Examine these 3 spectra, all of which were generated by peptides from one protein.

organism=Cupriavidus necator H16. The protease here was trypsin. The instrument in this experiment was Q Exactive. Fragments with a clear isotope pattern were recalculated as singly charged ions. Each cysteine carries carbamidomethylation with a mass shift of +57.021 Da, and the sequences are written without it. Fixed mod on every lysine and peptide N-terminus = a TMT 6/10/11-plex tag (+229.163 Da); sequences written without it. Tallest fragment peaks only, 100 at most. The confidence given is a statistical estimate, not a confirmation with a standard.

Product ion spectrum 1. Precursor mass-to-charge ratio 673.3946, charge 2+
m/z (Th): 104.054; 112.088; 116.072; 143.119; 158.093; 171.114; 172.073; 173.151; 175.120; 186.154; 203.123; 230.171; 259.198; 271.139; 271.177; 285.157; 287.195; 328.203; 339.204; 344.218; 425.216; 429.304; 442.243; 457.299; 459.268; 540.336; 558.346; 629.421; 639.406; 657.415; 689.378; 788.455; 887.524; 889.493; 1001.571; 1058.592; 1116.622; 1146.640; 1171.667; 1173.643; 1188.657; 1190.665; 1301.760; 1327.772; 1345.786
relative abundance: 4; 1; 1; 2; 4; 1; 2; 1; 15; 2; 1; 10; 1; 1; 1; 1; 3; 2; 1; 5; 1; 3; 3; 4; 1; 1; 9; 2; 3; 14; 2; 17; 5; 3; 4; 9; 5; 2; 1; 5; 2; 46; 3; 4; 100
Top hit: GGLTVMVNGIR (secure)
Marked peaks: y1 175.120; y4 459.268; y6 689.378; y8 889.493; b1 287.195; b2 344.218; b3 457.299; b4 558.346; b5 657.415; b6 788.455; b7 887.524; b8 1001.571; b9 1058.592; b10 1171.667; y1-NH3 158.093; y2-NH3 271.177; y3-NH3 328.203; y4-NH3 442.243; b4-H2O 540.336; b5-H2O 639.406; a1 259.198; a3 429.304; a5 629.421; parent 1345.786; int. VNG 271.139; int. NGI 285.157; M immonium 104.054; R-NH3 immonium 112.088; cleaved tag 230.171

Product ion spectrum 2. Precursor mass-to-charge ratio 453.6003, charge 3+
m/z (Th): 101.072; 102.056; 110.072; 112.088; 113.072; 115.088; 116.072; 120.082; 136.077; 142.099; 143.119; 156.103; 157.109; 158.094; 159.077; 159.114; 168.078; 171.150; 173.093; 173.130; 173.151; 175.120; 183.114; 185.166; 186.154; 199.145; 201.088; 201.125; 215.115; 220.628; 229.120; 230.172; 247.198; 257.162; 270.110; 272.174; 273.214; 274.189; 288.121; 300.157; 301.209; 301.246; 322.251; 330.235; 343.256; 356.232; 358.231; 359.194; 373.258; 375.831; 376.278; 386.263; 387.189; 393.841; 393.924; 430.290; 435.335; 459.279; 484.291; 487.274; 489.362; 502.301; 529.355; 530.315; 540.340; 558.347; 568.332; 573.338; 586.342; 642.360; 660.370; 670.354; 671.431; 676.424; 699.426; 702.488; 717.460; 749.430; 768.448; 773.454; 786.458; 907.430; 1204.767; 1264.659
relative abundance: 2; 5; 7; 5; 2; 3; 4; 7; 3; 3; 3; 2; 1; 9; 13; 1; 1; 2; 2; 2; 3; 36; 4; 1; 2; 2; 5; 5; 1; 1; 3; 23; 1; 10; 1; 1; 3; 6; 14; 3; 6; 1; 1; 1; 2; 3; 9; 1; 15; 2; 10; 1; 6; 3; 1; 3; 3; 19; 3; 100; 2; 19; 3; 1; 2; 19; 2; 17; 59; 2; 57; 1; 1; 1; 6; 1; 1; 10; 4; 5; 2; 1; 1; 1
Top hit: AGEVISAEVVR (secure)
Marked peaks: y1 175.120; y2 274.189; y3 373.258; y4 502.301; y5 573.338; y6 660.370; y7 773.454; b1 301.209; b2 358.231; b3 487.274; b4 586.342; b5 699.426; b6 786.458; y1-H2O 157.109; y1-NH3 158.094; y2-NH3 257.162; y3-NH3 356.232; y4-H2O 484.291; y6-H2O 642.360; b4-H2O 568.332; b6-H2O 768.448; a1 273.214; a2 330.235; a3 459.279; a4 558.347; a5 671.431; int. SA 159.077; int. VV-CO 171.150; int. AE-CO 173.093; int. IS-CO 173.130; int. IS-H2O 183.114; int. VV 199.145; int. AE 201.088; int. IS 201.125; int. EV 229.120; int. SAE-H2O 270.110; int. SAE 288.121; int. AEV 300.157; int. SAEV 387.189; E immonium 102.056; R-NH3 immonium 112.088; cleaved tag 230.172

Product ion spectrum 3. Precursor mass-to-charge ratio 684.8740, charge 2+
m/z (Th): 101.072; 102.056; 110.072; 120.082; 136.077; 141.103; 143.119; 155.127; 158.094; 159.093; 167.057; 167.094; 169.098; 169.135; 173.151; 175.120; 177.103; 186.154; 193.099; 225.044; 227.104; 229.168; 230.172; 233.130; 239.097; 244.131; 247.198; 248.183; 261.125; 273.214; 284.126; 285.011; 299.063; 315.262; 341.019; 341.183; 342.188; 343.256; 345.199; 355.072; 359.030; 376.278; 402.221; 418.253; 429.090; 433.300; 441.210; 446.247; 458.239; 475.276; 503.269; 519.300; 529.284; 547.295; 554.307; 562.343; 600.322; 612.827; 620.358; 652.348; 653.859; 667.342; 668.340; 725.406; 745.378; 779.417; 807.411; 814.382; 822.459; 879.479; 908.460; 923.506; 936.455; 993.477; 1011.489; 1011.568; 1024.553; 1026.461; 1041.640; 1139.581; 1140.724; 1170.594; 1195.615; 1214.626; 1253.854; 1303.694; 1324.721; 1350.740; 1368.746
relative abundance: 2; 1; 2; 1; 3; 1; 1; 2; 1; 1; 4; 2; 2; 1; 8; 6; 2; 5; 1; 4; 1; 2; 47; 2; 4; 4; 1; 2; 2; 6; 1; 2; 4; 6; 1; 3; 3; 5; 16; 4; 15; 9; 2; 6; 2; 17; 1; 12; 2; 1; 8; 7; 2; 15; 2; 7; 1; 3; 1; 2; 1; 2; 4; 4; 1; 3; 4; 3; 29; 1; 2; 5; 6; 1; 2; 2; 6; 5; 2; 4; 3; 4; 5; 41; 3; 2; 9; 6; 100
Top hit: DTTPYEGK (secure)
Marked peaks: y1 376.278; y2 433.300; y3 562.343; y4 725.406; y5 822.459; y6 923.506; y7 1024.553; b1 345.199; b2 446.247; b3 547.295; b5 807.411; b6 936.455; b7 993.477; b3-H2O 529.284; a2 418.253; a3 519.300; a5 779.417; a6 908.460; parent 1368.746; E immonium 102.056; Y immonium 136.077; cleaved tag 230.172

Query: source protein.
30S ribosomal protein S1 (rpsA, Q0KDH6).

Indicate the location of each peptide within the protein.
AGEVISAEVVR (25-35), GGLTVMVNGIR (123-133), DTTPYEGK (148-155).

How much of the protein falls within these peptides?
Residue count: 30 covered of 564 total (5%).